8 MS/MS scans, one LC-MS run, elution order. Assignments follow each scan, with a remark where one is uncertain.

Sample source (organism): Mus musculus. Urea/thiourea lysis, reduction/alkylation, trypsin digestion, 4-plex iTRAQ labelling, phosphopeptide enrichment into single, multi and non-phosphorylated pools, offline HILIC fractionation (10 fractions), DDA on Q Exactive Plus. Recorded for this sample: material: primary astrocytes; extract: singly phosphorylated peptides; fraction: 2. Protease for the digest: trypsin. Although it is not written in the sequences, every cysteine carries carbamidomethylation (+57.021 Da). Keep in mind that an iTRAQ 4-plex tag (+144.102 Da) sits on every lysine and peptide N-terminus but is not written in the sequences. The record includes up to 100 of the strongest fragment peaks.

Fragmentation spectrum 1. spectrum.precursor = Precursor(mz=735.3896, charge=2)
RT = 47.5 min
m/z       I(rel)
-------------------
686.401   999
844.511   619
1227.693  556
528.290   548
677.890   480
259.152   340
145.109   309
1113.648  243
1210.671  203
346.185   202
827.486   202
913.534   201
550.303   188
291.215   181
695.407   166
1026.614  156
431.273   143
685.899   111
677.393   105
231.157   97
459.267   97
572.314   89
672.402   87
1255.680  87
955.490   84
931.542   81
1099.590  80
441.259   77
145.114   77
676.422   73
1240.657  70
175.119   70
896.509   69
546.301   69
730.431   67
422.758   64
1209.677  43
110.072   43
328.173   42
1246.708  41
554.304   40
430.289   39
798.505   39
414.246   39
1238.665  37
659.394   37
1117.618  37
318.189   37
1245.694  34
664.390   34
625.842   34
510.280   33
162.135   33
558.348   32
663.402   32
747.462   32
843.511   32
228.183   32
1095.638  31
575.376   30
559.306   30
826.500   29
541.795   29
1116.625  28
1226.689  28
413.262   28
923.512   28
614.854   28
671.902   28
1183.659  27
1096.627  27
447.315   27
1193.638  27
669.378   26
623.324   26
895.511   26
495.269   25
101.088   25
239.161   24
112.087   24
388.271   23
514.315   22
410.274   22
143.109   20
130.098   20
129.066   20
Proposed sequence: NSLS[+79.9663]PATQRK
Confidence: 99%
Other possibilities: none
Error: +0.3 ppm
Cleavages seen: 9 of 9
Taxon: Mus musculus
Measured neutral mass: 1468.765 Da
Identified fragments:
291.215 y1
447.315 y2
575.376 y3
676.422 y4
747.462 y5
844.511 y6
422.758 y6^2
259.152 b1
346.185 b2
459.267 b3
430.289 y2-17
558.348 y3-17
659.394 y4-17
730.431 y5-17
826.500 y6-18
827.486 y6-17
414.246 y6-17^2
913.534 y7-98
1026.614 y8-98
1113.648 y9-98
328.173 b2-18
441.259 b3-18
528.290 b4-98
231.157 a1
318.189 a2
431.273 a3
686.401 precursor-98^2
554.304 internal PATQR
112.087 imm R-17
145.109 whole tag

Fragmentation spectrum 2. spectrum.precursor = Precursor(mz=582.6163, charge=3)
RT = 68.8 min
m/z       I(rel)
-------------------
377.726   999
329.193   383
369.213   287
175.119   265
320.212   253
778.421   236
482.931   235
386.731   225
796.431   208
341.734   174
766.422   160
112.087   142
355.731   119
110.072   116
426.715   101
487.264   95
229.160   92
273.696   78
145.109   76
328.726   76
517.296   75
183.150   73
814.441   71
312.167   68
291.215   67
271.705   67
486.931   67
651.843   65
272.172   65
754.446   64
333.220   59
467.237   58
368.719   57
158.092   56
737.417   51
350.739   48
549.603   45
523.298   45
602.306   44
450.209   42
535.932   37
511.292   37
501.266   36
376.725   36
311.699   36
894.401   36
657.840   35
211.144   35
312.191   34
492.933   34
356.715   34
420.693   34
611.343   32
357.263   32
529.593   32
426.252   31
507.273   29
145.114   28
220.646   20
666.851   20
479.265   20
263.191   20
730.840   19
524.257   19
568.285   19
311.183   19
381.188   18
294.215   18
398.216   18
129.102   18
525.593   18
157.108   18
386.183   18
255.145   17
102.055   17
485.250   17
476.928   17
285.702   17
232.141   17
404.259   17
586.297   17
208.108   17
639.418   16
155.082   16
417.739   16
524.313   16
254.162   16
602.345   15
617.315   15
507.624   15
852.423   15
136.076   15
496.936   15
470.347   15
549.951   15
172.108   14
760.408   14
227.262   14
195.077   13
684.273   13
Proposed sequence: RRIS[+79.9663]DPLTSS[+79.9663]PGR
Confidence: 85%
Other possibilities: none
Error: +7.2 ppm
Cleavages seen: 7 of 12
Taxon: Mus musculus
Measured neutral mass: 1744.827 Da
Identified fragments:
175.119 y1
232.141 y2
329.193 y3
684.273 y6
894.401 y8
229.160 b2^2
285.702 b3^2
852.423 b5
426.715 b5^2
157.108 y1-18
158.092 y1-17
311.183 y3-18
312.167 y3-17
398.216 y4-98
485.250 y5-98
586.297 y6-98
796.431 y8-98
220.646 b2-17^2
639.418 b4-98
320.212 b4-98^2
754.446 b5-98
377.726 b5-98^2
426.252 b6-98^2
617.315 b9-17^2
549.951 precursor-98^3
155.082 internal PG
183.150 internal PL-28
211.144 internal PL
312.191 internal PLT
112.087 imm R-17
145.109 whole tag

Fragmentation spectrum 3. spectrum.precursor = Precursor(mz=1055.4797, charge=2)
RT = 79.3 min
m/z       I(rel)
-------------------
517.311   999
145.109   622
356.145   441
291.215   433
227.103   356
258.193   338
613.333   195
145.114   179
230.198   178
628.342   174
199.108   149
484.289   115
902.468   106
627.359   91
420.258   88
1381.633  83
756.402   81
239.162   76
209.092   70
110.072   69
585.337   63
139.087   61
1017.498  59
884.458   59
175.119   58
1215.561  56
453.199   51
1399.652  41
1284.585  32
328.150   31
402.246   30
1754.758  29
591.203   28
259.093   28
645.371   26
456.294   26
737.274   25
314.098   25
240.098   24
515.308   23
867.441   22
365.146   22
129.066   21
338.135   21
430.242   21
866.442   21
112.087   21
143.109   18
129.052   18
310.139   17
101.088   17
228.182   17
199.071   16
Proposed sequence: LPEEPSS[+79.9663]EDEQQPEK
Confidence: 75%
Other possibilities: LPEEPS[+79.9663]SEDEQQPEK (confidence 20%)
Taxon: Mus musculus
Measured neutral mass: 2108.945 Da
Identified fragments for the first candidate:
291.215 y1
420.258 y2
517.311 y3
645.371 y4
902.468 y6
1017.498 y7
258.193 b1
484.289 b3
613.333 b4
402.246 y2-18
627.359 y4-18
628.342 y4-17
756.402 y5-17
884.458 y6-18
1215.561 y9-98
1399.652 y11-98
866.442 b7-98
230.198 a1
456.294 a3
585.337 a4
199.108 internal PE-28
209.092 internal PE-18
227.103 internal PE
259.093 internal EE
338.135 internal PEE-18
356.145 internal PEE
453.199 internal PEEP
145.109 whole tag
867.441 b7-98 13C

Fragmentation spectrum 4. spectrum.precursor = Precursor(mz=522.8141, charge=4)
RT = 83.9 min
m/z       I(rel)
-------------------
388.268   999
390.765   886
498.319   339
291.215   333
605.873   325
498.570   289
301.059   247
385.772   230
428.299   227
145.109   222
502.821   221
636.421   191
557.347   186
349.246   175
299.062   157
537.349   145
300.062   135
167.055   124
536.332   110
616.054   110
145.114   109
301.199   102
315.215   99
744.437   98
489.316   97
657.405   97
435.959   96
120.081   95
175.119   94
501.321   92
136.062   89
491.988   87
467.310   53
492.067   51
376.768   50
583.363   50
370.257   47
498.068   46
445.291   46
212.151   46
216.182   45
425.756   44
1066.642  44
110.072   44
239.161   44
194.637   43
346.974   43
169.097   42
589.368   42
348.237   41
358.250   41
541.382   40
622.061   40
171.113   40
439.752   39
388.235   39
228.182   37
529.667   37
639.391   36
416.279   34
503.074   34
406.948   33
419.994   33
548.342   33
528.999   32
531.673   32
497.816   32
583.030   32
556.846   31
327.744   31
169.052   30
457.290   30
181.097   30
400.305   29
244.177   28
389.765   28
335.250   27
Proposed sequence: VAIIRT[+79.9663]PPKSPATPK
Confidence: 99%
Other possibilities: none
Error: +1.9 ppm
Cleavages seen: 12 of 14
Taxon: Mus musculus
Measured neutral mass: 2087.227 Da
Identified fragments:
291.215 y1
388.268 y2
194.637 y2^2
489.316 y3
657.405 y5
744.437 y6
557.347 y8^2
605.873 y9^2
244.177 b1
315.215 b2
428.299 b3
541.382 b4
349.246 b5^2
439.752 b6^2
370.257 y2-18
639.391 y5-18
548.342 y8-18^2
390.765 b6-98^2
216.182 a1
400.305 a3
498.319 precursor-98^4
169.097 internal PA
457.290 internal PKS
467.310 internal PPK
145.109 whole tag
498.570 precursor-98^4 13C

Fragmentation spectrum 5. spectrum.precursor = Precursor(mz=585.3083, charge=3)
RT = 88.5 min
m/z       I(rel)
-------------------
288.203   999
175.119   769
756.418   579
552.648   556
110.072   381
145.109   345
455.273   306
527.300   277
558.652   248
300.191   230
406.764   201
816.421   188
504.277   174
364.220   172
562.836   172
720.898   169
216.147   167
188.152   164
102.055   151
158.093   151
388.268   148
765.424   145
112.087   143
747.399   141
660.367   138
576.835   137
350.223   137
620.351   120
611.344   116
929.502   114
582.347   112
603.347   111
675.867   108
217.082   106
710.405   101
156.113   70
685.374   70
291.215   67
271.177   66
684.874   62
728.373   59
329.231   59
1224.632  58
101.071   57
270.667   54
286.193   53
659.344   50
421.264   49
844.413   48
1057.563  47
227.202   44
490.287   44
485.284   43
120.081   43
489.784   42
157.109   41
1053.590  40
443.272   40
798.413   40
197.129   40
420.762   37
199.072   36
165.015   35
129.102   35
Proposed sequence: ALNRQLS[+79.9663]SGVSEIR
Confidence: 99%
Other possibilities: none
Error: +1.4 ppm
Cleavages seen: 12 of 13
Taxon: Mus musculus
Measured neutral mass: 1752.903 Da
Identified fragments:
175.119 y1
288.203 y2
504.277 y4
603.347 y5
660.367 y6
747.399 y7
216.147 b1
329.231 b2
443.272 b3
300.191 b4^2
364.220 b5^2
420.762 b6^2
157.109 y1-18
158.093 y1-17
271.177 y2-17
816.421 y8-98
929.502 y9-98
1057.563 y10-98
720.898 y13-98^2
582.347 b4-17
710.405 b5-17
455.273 b7-98^2
1053.590 b9-98
527.300 b9-98^2
576.835 b10-98^2
620.351 b11-98^2
684.874 b12-98^2
188.152 a1
552.648 precursor-98^3
199.072 internal SE-18
217.082 internal SE
101.071 imm Q
102.055 imm E
112.087 imm R-17
145.109 whole tag
685.374 b12-98^2 13C

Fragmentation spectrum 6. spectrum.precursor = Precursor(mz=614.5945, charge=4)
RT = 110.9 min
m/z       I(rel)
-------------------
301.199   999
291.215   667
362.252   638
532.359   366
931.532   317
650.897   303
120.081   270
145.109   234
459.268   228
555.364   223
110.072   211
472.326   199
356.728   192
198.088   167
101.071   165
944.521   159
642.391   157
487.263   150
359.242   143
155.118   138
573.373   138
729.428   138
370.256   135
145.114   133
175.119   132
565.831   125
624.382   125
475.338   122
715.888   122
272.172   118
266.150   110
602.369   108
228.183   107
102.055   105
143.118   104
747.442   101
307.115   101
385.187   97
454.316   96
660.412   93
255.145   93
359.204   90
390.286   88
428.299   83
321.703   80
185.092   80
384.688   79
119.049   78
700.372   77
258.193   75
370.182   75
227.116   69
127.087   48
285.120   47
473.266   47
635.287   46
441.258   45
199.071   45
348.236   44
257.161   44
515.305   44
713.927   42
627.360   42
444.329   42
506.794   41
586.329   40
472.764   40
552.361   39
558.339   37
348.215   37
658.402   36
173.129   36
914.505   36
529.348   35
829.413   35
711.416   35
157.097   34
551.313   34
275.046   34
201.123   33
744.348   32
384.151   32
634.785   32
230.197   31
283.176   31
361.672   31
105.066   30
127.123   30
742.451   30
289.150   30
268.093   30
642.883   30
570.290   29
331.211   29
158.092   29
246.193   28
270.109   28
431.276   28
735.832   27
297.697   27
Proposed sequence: LTLTS[+79.9663]SQSLPKPSSQGLAK
Confidence: 65%
Other possibilities: LTLTSS[+79.9663]QSLPKPSSQGLAK (confidence 25%)
Taxon: Mus musculus
Measured neutral mass: 2454.349 Da
Identified fragments for the first candidate:
291.215 y1
362.252 y2
475.338 y3
532.359 y4
660.412 y5
747.442 y6
931.532 y8
602.369 y9^2
650.897 y10^2
258.193 b1
359.242 b2
472.326 b3
573.373 b4
914.505 y8-17
454.316 b3-18
555.364 b4-18
642.391 b5-98
729.428 b6-98
944.521 b8-98
713.927 b11-98^2
230.197 a1
444.329 a3
570.290 internal PSSQGL
101.071 imm Q
145.109 whole tag

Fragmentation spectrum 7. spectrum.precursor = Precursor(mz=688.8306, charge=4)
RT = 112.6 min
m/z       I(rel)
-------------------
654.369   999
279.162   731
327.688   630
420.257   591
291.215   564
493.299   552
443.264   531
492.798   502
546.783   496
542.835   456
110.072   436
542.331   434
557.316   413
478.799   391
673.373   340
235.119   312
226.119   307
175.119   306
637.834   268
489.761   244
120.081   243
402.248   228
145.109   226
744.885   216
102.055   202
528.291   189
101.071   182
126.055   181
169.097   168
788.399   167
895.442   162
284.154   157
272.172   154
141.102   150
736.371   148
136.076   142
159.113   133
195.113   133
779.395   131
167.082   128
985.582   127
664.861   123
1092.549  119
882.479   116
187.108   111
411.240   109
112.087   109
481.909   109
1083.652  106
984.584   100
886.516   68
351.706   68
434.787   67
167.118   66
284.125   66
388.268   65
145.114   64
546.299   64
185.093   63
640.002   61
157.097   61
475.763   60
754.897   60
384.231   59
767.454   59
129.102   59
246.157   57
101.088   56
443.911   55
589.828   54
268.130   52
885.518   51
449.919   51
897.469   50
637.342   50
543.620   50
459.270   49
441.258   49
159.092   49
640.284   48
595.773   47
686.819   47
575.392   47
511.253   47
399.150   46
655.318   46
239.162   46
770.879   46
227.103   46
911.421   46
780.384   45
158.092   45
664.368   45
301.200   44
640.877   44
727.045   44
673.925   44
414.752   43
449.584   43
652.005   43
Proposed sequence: ES[+79.9663]KSFENIS[+79.9663]VDSVDLPHEK
Confidence: 45%
Other possibilities: ESKS[+79.9663]FENIS[+79.9663]VDSVDLPHEK (confidence 40%); ES[+79.9663]KSFENISVDS[+79.9663]VDLPHEK (confidence 5%); ESKS[+79.9663]FENISVDS[+79.9663]VDLPHEK (confidence 5%)
Taxon: Mus musculus
Measured neutral mass: 2751.293 Da
Identified fragments for the first candidate:
291.215 y1
420.257 y2
557.316 y3
279.162 y3^2
654.369 y4
327.688 y4^2
767.454 y5
384.231 y5^2
882.479 y6
595.773 b7^2
402.248 y2-18
637.342 y4-17
351.706 b4-98^2
489.761 b6-98^2
1092.549 b7-98
546.783 b7-98^2
686.819 b9-98^2
246.157 a1
102.055 imm E
110.072 imm H
120.081 imm F
145.109 whole tag

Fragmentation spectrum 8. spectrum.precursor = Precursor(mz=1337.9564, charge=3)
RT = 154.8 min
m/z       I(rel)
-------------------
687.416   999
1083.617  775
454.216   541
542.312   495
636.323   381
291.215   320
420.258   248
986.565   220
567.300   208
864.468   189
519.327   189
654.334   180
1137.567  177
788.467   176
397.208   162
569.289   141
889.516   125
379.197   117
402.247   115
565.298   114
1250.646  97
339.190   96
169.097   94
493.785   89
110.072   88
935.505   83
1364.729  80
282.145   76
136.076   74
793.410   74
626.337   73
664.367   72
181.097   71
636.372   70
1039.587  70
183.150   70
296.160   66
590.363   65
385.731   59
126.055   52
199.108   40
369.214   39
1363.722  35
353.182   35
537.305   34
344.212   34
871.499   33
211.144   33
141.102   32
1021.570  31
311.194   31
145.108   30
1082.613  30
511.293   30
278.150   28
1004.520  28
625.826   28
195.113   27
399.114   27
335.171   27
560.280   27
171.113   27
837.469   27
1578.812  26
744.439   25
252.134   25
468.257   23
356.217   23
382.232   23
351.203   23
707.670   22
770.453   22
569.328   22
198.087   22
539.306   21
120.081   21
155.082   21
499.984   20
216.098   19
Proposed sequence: GHDLSPLASDILTNTS[+79.9663]GSMDEGDDYLPPTTPAVEK
Confidence: 35%
Other possibilities: GHDLSPLASDILTNTSGS[+79.9663]MDEGDDYLPPTTPAVEK (confidence 35%); GHDLSPLASDILTNT[+79.9663]SGSMDEGDDYLPPTTPAVEK (confidence 20%); GHDLSPLASDILT[+79.9663]NTSGSMDEGDDYLPPTTPAVEK (confidence 5%)
Taxon: Mus musculus
Measured neutral mass: 4010.847 Da
Identified fragments for the first candidate:
291.215 y1
420.258 y2
519.327 y3
590.363 y4
687.416 y5
344.212 y5^2
788.467 y6
889.516 y7
986.565 y8
493.785 y8^2
1083.617 y9
542.312 y9^2
339.190 b2
454.216 b3
567.300 b4
654.334 b5
864.468 b7
935.505 b8
468.257 b8^2
1137.567 b10
569.289 b10^2
1250.646 b11
625.826 b11^2
1363.722 b12
1578.812 b14
402.247 y2-18
770.453 y6-18
385.731 y6-18^2
871.499 y7-18
636.323 b5-18
1004.520 b9-18
560.280 b10-18^2
311.194 a2
539.306 a4
626.337 a5
141.102 internal PA-28
169.097 internal PA
171.113 internal AV
181.097 internal PT-18
183.150 internal PL-28
195.113 internal PP
198.087 internal TN-18
199.108 internal PT
211.144 internal PL
216.098 internal TN
278.150 internal PPT-18
296.160 internal PPT
369.214 internal SPLA
397.208 internal PPTT
565.298 internal PPTTPA
110.072 imm H
136.076 imm Y
145.108 whole tag